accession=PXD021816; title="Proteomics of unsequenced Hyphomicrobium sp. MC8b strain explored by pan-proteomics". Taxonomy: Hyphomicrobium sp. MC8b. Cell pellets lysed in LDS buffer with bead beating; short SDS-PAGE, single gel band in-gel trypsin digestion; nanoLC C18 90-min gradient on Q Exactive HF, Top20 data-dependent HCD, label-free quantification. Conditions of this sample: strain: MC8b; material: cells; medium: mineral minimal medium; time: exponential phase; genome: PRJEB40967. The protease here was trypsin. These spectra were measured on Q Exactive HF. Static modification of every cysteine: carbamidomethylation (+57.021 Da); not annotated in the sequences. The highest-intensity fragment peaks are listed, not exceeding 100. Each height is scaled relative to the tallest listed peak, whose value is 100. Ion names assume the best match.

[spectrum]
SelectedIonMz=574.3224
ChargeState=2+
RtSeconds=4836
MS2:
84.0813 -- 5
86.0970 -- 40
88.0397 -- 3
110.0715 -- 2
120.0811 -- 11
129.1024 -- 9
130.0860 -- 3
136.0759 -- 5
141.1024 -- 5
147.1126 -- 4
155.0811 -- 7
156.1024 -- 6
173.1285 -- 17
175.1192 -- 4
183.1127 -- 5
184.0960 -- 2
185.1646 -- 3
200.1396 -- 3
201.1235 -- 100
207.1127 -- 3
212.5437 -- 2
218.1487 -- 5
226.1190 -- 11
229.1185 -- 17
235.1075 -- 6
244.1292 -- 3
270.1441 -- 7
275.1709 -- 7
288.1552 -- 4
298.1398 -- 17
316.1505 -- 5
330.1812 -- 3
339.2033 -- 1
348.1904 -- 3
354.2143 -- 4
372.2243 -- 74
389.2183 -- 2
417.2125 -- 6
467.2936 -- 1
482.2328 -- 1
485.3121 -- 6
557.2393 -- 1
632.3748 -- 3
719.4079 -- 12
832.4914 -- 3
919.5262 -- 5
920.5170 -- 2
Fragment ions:
147.11: y1
218.15: y2
275.17: y3
372.22: y4
485.31: y5
632.37: y6
719.41: y7
832.49: y8
919.53: y9
229.12: b2
316.15: b3
129.10: y1-H2O
130.09: y1-NH3
200.14: y2-H2O
354.21: y4-H2O
298.14: b3-H2O
88.04: a1
201.12: a2
288.16: a3
155.08: int PG
207.11: int SF-CO
226.12: int PGA
235.11: int SF
330.18: int LSF-H2O
339.20: int LPGA
348.19: int LSF
84.08: imm(K-NH3)
86.10: imm(L/I)
120.08: imm(F)
Top hit: DISLSFLPGAK
Chance of being right: 99%
Alternative assignments: none
PTMs: none
Calculated mass: 1146.6285 Da
Precursor mass error: +1.5 ppm
Neutral mass: 1146.630 Da